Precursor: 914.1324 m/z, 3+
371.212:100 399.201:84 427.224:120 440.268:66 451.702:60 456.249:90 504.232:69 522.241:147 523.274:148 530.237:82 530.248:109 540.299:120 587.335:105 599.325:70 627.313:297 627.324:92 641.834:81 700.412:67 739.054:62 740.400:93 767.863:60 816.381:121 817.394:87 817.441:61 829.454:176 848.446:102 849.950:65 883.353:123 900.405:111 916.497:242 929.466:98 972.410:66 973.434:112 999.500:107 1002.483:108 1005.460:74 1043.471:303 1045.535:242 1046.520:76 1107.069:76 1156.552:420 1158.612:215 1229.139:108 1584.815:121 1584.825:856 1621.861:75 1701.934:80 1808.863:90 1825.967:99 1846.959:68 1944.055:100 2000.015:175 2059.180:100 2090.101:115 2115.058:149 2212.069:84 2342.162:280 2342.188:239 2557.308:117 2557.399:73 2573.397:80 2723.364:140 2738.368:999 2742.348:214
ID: GPMIEVNC(cam)AAIPSELIESELFGHVK
ID confidence: 99%
Formula: C121H194N30O38S2 | Mass error: +5.2 ppm | Matched intensity: 44% | Backbone bonds with an ion: 14 of 24 | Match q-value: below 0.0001 | Observed mass: 2739.375 Da | Order taken from the database: G1-I4, C8-A9, P12-L15, G22-K25
Peak labels:
ion	m/z
y14	1584.825
b11	1156.552
b10	1043.471
b6	627.313
y21	2342.162
y8	916.497
y9	1045.535
y10	1158.612
y7	829.454
y18	2000.015
y9 2+	523.274
PSELI internal	540.299
y5	587.335
a4	371.212
IEVN internal	456.249
b4	399.201
y20 2+	1107.069
a6	599.325
y6	700.412
y4	440.268
b9	972.410

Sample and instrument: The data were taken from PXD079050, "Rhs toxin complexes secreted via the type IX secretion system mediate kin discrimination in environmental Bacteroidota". The biological material was derived from Chryseobacterium nematophagum. Experimental condition: material: culture supernatant (secreted proteins); time: overnight culture; extract: TCA precipitation. Protease for the digest: trypsin. Mass spectrometer used: timsTOF HT.